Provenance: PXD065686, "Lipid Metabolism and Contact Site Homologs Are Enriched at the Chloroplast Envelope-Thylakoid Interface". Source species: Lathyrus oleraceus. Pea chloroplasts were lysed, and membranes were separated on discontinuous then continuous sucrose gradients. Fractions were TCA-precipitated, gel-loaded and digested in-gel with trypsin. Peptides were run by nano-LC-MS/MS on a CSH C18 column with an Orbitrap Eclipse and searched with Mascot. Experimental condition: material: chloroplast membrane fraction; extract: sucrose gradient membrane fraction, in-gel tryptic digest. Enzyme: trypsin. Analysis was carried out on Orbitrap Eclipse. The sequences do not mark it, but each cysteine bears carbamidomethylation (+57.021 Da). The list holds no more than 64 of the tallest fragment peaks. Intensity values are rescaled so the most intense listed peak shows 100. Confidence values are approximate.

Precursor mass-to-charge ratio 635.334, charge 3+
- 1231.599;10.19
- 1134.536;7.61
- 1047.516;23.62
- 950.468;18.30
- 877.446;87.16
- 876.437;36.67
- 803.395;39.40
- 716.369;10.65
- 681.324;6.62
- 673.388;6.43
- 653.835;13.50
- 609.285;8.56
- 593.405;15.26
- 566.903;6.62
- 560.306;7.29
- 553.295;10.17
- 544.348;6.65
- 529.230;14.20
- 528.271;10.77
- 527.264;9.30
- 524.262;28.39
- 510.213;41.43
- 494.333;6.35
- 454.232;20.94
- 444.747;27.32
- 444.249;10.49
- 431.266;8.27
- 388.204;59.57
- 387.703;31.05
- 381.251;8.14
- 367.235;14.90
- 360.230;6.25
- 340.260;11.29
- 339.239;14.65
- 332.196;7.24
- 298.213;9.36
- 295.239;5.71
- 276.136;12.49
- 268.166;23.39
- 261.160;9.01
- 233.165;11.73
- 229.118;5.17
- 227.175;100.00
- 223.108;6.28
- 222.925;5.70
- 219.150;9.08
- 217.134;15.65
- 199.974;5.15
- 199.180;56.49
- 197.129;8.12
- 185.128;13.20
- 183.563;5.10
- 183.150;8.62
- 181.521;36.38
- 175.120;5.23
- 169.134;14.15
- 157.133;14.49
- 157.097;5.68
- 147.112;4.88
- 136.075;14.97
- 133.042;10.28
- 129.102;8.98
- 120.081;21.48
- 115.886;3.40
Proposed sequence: IALFVEPSPFSYVSGYK
Probability: 99%
Modifications: none
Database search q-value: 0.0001
From protein: Sulfoquinovosyl transferase sqd2 (KIW84_076735, A0A9D4VZ11)
Position in protein: 118-134
Organism: Pisum sativum
Peak labels: 120.081 imm F, 129.102 y1-H2O, 136.075 imm Y, 147.112 y1, 157.133 a2, 185.128 b2, 298.213 b3, 332.196 int ALF, 360.230 int LFV, 431.266 int ALFV, 454.232 y4, 524.262 y9²⁺, 544.348 b5, 553.295 y5, 673.388 b6, 681.324 int PFSYVS, 716.369 y6, 803.395 y7, 950.468 y8, 1047.516 y9, 1134.536 y10, 1231.599 y11